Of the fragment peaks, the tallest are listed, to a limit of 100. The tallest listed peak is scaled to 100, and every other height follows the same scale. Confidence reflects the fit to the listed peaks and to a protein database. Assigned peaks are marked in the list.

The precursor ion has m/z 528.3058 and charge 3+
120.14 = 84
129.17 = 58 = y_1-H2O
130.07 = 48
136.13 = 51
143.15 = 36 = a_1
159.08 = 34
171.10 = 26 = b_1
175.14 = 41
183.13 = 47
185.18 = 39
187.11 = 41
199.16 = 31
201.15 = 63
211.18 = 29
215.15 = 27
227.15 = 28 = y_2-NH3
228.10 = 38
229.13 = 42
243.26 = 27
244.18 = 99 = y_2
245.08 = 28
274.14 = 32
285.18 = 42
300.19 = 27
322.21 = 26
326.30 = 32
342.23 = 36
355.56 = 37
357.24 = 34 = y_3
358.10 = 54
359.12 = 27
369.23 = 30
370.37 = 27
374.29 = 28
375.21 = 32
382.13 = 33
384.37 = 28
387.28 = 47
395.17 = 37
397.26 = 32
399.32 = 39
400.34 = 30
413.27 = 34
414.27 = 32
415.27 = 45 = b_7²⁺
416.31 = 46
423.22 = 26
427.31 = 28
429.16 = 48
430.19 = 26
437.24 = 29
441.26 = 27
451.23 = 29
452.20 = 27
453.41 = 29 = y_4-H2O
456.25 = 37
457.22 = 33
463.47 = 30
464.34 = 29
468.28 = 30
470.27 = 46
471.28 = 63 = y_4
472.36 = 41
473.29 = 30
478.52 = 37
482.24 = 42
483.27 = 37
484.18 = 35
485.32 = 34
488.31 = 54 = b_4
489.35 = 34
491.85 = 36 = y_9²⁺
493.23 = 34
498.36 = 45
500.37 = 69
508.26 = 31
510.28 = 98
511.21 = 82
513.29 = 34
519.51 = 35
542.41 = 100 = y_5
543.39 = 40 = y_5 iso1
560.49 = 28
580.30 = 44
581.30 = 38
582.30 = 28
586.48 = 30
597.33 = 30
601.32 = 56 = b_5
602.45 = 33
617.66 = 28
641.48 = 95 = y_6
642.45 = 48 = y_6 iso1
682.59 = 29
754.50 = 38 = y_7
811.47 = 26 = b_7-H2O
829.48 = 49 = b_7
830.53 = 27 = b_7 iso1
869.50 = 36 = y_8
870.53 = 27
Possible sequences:
1. (cam)-ITSEILDIVANLPK 70%
Neutral mass: 1581.896 Da

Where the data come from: organism=Exaiptasia diaphana. Sample details: material: host tissue fraction (symbionts removed). Peptides were generated by digestion with trypsin. These are HCD spectra acquired on Orbitrap Fusion Lumos. Low-resolution MS/MS; allow 0.5 m/z on fragment masses.